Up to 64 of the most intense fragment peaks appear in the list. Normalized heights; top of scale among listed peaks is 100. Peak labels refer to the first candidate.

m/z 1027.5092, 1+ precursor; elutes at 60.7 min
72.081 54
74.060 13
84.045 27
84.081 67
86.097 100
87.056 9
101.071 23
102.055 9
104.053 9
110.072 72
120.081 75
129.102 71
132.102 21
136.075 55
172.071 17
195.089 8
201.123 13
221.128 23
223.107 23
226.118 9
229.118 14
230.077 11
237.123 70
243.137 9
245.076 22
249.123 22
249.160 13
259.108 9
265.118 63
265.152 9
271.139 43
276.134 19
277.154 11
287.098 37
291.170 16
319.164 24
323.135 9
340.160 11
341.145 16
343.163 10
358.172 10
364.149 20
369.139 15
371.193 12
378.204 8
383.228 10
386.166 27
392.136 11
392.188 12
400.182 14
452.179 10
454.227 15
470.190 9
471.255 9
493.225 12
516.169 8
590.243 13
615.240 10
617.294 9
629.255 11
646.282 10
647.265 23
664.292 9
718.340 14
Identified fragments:
mz,ion
72.081,immonium V
74.060,a1
86.097,immonium L/I
87.056,immonium N
120.081,immonium F
136.075,immonium Y
237.123,a2
265.118,b2
265.152,y2
271.139,NGV internal
287.098,DNG internal
343.163,LDN internal
378.204,b3
386.166,DNGV internal
400.182,LDNG internal
493.225,b4
590.243,b5-NH3
646.282,b6-H2O
647.265,b6-NH3
664.292,b6
Best match: TYLDNGVVF
How sure: 99%
Other candidates: n/a
Modified residues: none
Precursor mass error: -0.3 ppm
Matched intensity: 45%
Bonds covered: 5 of 8
Precursor neutral mass: 1026.502 Da
Stretches of unproven order: T1-Y2, N5-G6, V8-F9

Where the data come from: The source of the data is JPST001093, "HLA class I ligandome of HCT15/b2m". The biological material was derived from Homo sapiens. Protease digestion: not performed. Instrument used: Q Exactive.